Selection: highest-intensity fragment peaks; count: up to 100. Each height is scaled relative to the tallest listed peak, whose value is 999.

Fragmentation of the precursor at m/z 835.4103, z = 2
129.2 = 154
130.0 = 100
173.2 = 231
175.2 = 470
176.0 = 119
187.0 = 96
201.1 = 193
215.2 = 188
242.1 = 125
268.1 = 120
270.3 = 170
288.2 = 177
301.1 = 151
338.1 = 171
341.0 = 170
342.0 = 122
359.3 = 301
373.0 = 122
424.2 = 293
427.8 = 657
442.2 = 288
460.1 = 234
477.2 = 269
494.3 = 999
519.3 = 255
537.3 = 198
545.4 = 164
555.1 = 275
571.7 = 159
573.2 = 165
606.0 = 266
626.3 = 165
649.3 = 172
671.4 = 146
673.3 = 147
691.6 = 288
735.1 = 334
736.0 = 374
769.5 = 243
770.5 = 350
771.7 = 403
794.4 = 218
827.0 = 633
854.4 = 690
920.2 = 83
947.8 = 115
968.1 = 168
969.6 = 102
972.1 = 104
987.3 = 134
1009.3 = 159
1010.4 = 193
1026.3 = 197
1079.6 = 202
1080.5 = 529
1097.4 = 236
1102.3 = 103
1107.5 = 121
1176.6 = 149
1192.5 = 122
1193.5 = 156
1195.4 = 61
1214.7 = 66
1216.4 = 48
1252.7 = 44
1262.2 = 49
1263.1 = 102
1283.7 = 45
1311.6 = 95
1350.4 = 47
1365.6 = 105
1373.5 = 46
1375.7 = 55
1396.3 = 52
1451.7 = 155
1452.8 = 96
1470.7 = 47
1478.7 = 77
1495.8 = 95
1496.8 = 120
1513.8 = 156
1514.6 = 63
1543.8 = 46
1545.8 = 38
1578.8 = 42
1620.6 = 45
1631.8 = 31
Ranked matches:
1. SLSATIAGDTSGDYRR 99%
Modified residues: none
Monoisotopic mass: 1668.8067 Da
Precursor mass error: -0.4 ppm
Matched intensity: 47%
From protein: Annexin (anxa7.S, A0AA97PYN2)
Neutral mass: 1668.806 Da
Assignments:
173.2  a2
175.2  y1
201.1  b2
270.3  b3-H2O
288.2  b3
341.0  b4-H2O
359.3  b4
442.2  b5-H2O
460.1  b5
477.2  y3-NH3
494.3  y3
545.4  a6
555.1  b6-H2O
573.2  b6
606.0  y11++
626.3  b7-H2O
649.3  y5-NH3
854.4  y7
969.6  y8
1009.3  y9-NH3
1026.3  y9
1080.5  y10-NH3
1097.4  y10
1176.6  b13
1192.5  y11-H2O
1193.5  y11-NH3
1311.6  y12
1365.6  y13-NH3
1451.7  y14-H2O
1452.8  y14-H2O M+1
1478.7  b15-NH3
1495.8  b15

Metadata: Species sampled: Xenopus laevis. The proteins were cleaved with trypsin. Fragmentation: HCD; instrument: Orbitrap Fusion. Fragment m/z values are accurate only to about 0.5.